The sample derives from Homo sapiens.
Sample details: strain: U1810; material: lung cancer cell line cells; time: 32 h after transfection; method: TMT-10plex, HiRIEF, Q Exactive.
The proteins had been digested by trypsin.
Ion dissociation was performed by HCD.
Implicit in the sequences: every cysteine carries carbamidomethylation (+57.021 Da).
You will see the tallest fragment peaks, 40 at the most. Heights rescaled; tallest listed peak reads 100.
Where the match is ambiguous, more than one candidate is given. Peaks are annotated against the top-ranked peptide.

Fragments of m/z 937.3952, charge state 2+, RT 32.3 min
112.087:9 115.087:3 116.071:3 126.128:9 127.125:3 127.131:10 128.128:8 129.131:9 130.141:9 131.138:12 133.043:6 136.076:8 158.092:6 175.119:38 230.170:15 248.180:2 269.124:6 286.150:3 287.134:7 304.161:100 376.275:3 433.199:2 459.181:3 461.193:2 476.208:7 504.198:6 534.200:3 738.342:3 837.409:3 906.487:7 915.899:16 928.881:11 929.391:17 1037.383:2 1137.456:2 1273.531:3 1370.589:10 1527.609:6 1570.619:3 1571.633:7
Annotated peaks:
112.087: immonium R-NH3
133.043: immonium C(cam)
136.076: immonium Y
158.092: y1-NH3
175.119: y1
286.150: y2-H2O
287.134: y2-NH3
304.161: y2
459.181: y4-NH3
476.208: y4
504.198: b4
534.200: int(PFCE)
738.342: y6
837.409: y7
928.881: parent-NH3++
929.391: parent-NH3++ isotope
1037.383: b8
1273.531: y10
1370.589: y11
1570.619: b13
Best match: [+43.0058]-SGCRPFCEVYVGDER (0.90)
Modifications: carbamylation on the N-terminus | Elemental formula: C77H116N24O27S2 | Mass error: -6.7 ppm | Explained intensity: 65% | Backbone bonds with an ion: 7 of 14